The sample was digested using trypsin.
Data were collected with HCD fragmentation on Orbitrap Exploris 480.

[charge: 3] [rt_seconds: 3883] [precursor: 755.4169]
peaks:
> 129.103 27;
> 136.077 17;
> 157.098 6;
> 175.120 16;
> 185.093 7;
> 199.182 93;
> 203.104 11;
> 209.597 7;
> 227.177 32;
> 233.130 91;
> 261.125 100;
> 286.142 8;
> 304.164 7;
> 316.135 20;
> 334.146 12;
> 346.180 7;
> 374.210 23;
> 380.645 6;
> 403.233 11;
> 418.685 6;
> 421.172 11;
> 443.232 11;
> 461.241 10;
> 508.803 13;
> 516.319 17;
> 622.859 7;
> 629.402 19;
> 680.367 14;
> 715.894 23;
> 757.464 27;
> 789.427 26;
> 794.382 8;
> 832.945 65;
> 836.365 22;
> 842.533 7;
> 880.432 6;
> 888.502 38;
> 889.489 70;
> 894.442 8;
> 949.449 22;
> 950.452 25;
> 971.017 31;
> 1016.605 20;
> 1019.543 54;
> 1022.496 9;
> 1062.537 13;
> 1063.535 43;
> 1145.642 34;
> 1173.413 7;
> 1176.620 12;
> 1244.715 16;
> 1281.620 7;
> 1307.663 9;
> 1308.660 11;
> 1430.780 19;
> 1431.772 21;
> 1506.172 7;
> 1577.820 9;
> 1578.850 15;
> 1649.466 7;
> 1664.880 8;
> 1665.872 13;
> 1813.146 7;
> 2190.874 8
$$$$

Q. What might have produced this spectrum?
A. IIPYLSFGEVEKMQILVER, firm

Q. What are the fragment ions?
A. Imm-Y 136.077, y1 175.120, a2 199.182, b2 227.177, internal PY-CO 233.130, internal PY 261.125, internal GEV 286.142, y2 304.164, internal IPY 374.210, y3 403.233, internal SFGE 421.172, internal PYLS 461.241, y8²⁺ 508.803, y4 516.319, y10²⁺ 622.859, y5 629.402, b12-NH3²⁺ 680.367, y12²⁺ 715.894, y6 757.464, y13²⁺ 789.427, y14²⁺ 832.945, y7 888.502, y15²⁺ 889.489, y16²⁺ 971.017, y8 1016.605, y17²⁺ 1019.543, y9 1145.642, y10 1244.715, y12 1430.780, y12 iso1 1431.772, y14 1664.880, y14 iso1 1665.872